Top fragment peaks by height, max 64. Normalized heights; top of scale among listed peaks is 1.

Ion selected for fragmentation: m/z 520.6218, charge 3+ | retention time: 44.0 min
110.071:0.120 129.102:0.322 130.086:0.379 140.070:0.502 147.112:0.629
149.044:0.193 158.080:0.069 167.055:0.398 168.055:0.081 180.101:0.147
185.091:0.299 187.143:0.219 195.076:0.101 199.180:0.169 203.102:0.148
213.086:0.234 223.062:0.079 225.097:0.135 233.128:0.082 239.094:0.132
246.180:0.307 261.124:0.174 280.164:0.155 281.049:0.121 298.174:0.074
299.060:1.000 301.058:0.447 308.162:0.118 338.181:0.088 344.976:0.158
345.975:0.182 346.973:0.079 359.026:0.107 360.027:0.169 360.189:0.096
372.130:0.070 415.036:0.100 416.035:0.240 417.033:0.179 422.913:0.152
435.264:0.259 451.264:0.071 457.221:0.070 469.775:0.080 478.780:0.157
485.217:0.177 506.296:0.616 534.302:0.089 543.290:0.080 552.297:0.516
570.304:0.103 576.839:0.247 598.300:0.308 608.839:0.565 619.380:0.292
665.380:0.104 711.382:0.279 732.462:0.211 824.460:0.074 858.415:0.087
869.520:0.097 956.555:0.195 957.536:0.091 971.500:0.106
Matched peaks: y1 = 147.11 | y4 = 506.30 | y10++ = 608.84 | y9++ = 552.30 | y1-NH3 = 130.09 | y1-H2O = 129.10 | y2 = 246.18 | y5 = 619.38 | y7++ = 435.26 | y10-CH4SO++ = 576.84 | b2-H2O = 213.09 | y6 = 732.46 | y8 = 956.56 | internal IM(ox)SH = 485.22 | y8++ = 478.78 | a2 = 203.10 | imm. H = 110.07 | y11++ = 665.38 | y7 = 869.52 | internal PYV = 360.19 | internal SHI = 338.18 | y8-H2O++ = 469.78 | y9-H2O++ = 543.29 | internal SHIL = 451.26 | internal M(ox)SH = 372.13
Possible sequences:
* ETIIM(ox)SHILPYVK (almost certain, 99%)
Molecular formula: C72H118N16O20S | Theoretical neutral mass: 1558.8429 Da | Measured neutral mass: 1558.844 Da

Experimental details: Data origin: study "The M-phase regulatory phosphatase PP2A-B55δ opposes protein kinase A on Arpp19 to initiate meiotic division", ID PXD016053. The sample material stems from Xenopus laevis. Proteins were digested with trypsin. Spectrometer: Q Exactive Plus.